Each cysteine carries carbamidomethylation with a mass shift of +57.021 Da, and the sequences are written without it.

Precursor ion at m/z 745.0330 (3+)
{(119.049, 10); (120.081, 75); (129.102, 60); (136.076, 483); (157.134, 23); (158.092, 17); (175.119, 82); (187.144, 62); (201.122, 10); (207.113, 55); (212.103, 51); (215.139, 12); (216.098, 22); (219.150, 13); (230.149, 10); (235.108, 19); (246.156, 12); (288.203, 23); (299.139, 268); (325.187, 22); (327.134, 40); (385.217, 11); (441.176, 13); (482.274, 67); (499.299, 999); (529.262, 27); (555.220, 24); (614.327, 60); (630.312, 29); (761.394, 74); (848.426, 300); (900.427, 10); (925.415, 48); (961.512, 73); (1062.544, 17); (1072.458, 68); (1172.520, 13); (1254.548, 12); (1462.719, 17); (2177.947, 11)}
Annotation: 499.299 = y4; 136.076 = immonium Y; 848.426 = y7; 299.139 = a2; 175.119 = y1; 120.081 = immonium F; 761.394 = y6; 961.512 = y8; 1072.458 = b9; 482.274 = y4-NH3; 187.144 = internal TI-CO; 614.327 = y5; 207.113 = internal SF-CO; 212.103 = internal PN; 327.134 = b2; 630.312 = y11-NH3++; 288.203 = y2; 325.187 = internal PNI; 216.098 = internal NT; 235.108 = internal SF; 158.092 = y1-NH3; 1462.719 = y13; 441.176 = b3; 215.139 = internal TI; 385.217 = y3-NH3; 201.122 = internal VT; 230.149 = internal TK
Assignment: YYNTTKEGDVTISFDPNIR
Probability: 99%
Mods: none | Molecular formula: C99H149N25O34 | Monoisotopic mass: 2232.0699 Da | Precursor mass error: +3.3 ppm | Explained intensity: 91% | Bond coverage: 11 of 18 | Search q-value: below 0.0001 | Neutral mass: 2232.077 Da | Residues the ladder does not order: T4-K6, E7-D9, V10-T11, P16-N17

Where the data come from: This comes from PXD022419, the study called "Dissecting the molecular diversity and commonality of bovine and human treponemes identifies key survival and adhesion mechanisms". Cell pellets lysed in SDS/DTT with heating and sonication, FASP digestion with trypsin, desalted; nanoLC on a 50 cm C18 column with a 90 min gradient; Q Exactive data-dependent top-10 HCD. Peptides were produced with trypsin as the protease. The instrument used was Q Exactive.